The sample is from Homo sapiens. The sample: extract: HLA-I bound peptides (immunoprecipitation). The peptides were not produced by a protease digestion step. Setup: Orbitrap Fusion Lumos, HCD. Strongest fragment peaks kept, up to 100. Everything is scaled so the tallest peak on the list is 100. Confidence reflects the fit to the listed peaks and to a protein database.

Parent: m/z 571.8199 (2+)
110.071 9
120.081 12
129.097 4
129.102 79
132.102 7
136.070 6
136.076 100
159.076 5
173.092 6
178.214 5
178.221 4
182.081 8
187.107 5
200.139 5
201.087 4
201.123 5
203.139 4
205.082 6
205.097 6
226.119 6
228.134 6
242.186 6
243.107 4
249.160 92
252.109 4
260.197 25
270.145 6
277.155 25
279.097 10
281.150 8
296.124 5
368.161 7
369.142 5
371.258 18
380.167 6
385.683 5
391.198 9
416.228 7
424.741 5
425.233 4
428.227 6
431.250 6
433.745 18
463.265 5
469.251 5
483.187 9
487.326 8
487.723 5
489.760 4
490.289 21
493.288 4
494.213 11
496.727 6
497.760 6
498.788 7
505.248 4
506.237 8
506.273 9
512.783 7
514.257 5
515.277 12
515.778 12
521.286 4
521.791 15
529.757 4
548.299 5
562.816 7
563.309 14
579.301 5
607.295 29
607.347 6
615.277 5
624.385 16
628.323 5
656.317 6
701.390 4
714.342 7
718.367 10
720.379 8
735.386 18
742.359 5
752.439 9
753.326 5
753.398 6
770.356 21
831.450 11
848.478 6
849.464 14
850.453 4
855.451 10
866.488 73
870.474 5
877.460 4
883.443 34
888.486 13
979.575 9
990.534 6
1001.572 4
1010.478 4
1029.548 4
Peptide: YLNQHNLKI [firm, 99%]
Mods: none
Mass error: +0.7 ppm
Explained intensity: 54%
Bond coverage: 8 of 8
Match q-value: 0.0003
Protein: Unconventional myosin-IXb (MYO9B, Q13459)
Residues: 363-371
Peak annotations: 136.076 is Imm-Y, 249.160 is a2, 866.488 is y7, 883.443 is b7, 277.155 is b2, 260.197 is y2, 490.289 is y8^2, 770.356 is b6, 433.745 is y7^2, 624.385 is y5, 849.464 is y7-NH3, 563.309 is precursor-NH3^2, 494.213 is internal-NQHN, 855.451 is a7, 506.273 is b8^2, 391.198 is b3, 752.439 is y6, 110.071 is Imm-H, 979.575 is y8, 487.326 is y4, 132.102 is y1, 562.816 is precursor-H2O^2, 242.186 is y2-H2O, 380.167 is internal-NQH, 228.134 is internal-LN, 656.317 is b5, 497.760 is b8-NH3^2, 753.326 is b6-NH3, 742.359 is a6, 385.683 is b6^2, 628.323 is a5, 200.139 is internal-LN-CO, 252.109 is internal-HN, 493.288 is internal-HNLK, 425.233 is y7-NH3^2, 243.107 is internal-NQ